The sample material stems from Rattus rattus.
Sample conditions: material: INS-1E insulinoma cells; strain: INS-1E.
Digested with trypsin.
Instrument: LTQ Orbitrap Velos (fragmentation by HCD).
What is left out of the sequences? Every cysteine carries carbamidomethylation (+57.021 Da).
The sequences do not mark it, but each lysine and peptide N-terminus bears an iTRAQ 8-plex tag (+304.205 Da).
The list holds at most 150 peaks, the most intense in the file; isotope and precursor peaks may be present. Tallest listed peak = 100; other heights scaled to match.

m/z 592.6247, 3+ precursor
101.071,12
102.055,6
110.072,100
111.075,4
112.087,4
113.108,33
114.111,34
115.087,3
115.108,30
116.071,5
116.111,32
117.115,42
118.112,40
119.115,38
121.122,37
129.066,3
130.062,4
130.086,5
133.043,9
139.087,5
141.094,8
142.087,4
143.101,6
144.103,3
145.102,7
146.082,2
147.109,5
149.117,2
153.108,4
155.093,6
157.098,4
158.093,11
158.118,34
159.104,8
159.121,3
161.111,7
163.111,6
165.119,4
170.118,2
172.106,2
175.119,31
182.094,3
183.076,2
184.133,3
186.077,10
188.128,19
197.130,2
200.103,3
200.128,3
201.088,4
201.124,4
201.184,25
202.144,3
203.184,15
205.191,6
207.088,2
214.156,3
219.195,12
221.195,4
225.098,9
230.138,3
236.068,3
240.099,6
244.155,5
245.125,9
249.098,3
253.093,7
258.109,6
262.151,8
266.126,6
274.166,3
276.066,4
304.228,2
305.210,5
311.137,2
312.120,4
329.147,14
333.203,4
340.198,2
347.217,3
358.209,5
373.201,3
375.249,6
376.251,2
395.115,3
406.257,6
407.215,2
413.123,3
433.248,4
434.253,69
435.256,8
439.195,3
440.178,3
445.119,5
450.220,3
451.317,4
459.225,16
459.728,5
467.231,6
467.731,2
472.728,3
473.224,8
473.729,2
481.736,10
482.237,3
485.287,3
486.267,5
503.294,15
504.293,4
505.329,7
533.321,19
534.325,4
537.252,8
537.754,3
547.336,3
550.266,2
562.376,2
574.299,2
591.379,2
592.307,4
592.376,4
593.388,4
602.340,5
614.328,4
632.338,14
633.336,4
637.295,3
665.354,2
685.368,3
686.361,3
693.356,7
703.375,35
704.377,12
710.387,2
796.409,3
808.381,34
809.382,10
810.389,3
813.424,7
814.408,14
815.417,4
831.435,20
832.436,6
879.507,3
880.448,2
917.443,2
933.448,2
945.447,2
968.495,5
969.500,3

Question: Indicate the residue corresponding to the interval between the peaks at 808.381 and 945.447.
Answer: Gap of 137.066 observed, consistent with residue mass 137.059 for histidine (H).

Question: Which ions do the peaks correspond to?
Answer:
101.071	immonium Q
102.055	immonium E
110.072	immonium H
111.075	immonium H iso1
112.087	immonium R-NH3
113.108	reporter ion
114.111	reporter ion
115.108	reporter ion
116.111	reporter ion
117.115	reporter ion
118.112	reporter ion
119.115	reporter ion
121.122	reporter ion
133.043	immonium C(cam)
158.093	y(1)-NH3+
172.106	internal QA-CO
175.119	y(1)+
183.076	internal AE-H2O
200.103	internal QA
201.088	internal AE
201.124	internal LS
225.098	internal DH-CO
240.099	internal EQ-H2O
245.125	y(2)-NH3+
253.093	internal DH
258.109	internal EQ
262.151	y(2)+
266.126	internal HQ
276.066	internal CD
305.210	tag ion
311.137	internal QAE-H2O
329.147	internal QAE
358.209	y(3)-NH3+
406.257	a(1)+
407.215	y(7)-H2O++
413.123	internal CDH
434.253	b(1)+
435.256	b(1)+ iso1
473.224	b(5)++
473.729	b(5)++ iso1
485.287	y(4)-H2O+
486.267	y(4)-NH3+
503.294	y(4)+
504.293	y(4)+ iso1
505.329	a(2)+
533.321	b(2)+
534.325	b(2)+ iso1
537.252	b(6)++
537.754	b(6)++ iso1
614.328	y(5)-H2O+
632.338	y(5)+
633.336	y(5)+ iso1
637.295	b(8)++
665.354	a(3)+
685.368	y(6)-H2O+
693.356	b(3)+
703.375	y(6)+
704.377	y(6)+ iso1
808.381	b(4)+
809.382	b(4)+ iso1
810.389	b(4)+ iso2
813.424	y(7)-H2O+
814.408	y(7)-NH3+
815.417	y(7)-NH3+ iso1
831.435	y(7)+
832.436	y(7)+ iso1
917.443	a(5)+
945.447	b(5)+
968.495	y(8)+
969.500	y(8)+ iso1

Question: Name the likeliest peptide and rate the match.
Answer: EVCDHQAEQLSR (very strong, 99%)

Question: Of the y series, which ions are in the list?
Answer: y1, y2, y4, y5, y6, y7 and y8.

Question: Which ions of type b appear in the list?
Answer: b1, b2, b3, b4, b5, b6 and b8.

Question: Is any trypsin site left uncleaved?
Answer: No missed cleavages.

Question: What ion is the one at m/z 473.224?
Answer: m/z: 473.224 | Ion: b(5)++ | Description: the first 5 residues (EVCDH), charge 2+